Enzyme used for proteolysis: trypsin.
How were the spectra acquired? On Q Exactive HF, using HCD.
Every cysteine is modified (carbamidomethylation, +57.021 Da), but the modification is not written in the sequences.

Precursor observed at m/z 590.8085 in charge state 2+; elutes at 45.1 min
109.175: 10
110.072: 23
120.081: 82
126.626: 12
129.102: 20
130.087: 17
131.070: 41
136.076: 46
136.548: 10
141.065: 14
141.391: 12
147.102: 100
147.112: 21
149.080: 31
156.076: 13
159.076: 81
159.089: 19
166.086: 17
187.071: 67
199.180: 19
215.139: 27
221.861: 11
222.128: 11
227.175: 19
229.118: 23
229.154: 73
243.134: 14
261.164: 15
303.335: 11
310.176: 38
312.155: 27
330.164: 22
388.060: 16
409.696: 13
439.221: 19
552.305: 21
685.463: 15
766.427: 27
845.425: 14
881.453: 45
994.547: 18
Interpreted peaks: 147.11 y1, 310.18 y2, 439.22 y3, 552.31 y4, 766.43 y6, 881.45 y7, 994.55 y8, 187.07 b2, 129.10 y1-H2O, 130.09 y1-NH3, 159.08 a2, 312.16 int. IDT-H2O, 330.16 int. IDT, 136.08 Imm-Y
Candidate: DAIDTLIEYK [0.99]
PTMs: none
Intensity explained: 41%
Bond coverage: 7 of 9